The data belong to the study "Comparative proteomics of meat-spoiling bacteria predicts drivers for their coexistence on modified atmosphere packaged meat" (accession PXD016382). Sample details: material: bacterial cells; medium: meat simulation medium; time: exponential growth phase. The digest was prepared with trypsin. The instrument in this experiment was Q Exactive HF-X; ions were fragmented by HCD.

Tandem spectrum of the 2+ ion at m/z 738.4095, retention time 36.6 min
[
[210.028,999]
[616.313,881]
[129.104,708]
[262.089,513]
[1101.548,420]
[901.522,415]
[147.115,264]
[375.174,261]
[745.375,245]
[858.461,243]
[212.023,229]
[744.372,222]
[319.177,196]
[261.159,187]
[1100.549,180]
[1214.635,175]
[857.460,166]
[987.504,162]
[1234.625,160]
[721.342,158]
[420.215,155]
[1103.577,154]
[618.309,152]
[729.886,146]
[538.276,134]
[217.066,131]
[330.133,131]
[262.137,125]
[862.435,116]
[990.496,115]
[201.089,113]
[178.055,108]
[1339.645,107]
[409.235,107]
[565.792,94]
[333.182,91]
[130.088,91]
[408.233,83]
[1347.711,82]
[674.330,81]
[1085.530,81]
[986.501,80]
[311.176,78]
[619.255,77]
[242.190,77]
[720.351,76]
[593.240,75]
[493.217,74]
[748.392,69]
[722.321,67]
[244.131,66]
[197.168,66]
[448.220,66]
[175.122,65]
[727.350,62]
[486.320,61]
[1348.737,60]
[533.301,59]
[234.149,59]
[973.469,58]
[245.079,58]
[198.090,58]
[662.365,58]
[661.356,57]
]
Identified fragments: y1 +K at 147.12; y3 +AD at 333.18; y4 +S at 420.22; y5 +L at 533.30; y6 +Q at 661.36; y7 +S at 748.39; y8 +N at 862.44; y9 +Q at 990.50; y10 +L at 1103.58; y11 +M at 1234.63; y12 +L at 1347.71; b2 +KL at 242.19; b4 +ML at 486.32; b7^2+ +QNS at 408.23; y1-H2O at 129.10; y1-NH3 at 130.09; y2-H2O at 244.13; y9-NH3 at 973.47; precursor-NH3^2+ at 729.89
Candidate peptides:
#1 KLMLQNSQLSADK	99%
PTMs: none | Molecular formula: C62H110N18O21S | Theoretical neutral mass: 1474.7814 Da | Bond coverage: 11 of 12 | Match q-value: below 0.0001 | Protein: DUF1129 domain-containing protein (KII88_02665, A0AB35FY07) | Taxon: Leuconostoc gelidum | Neutral mass: 1474.804 Da
Likely interfering peptide: M(ox)NLNELQPAEGSR (2+), giving y1 at 175.12; b2 at 262.09; y3 at 319.18; b3 at 375.17; y4 at 448.22; y6 at 616.31; y7 at 744.37; y8 at 857.46; y9 at 986.50; y10 at 1100.55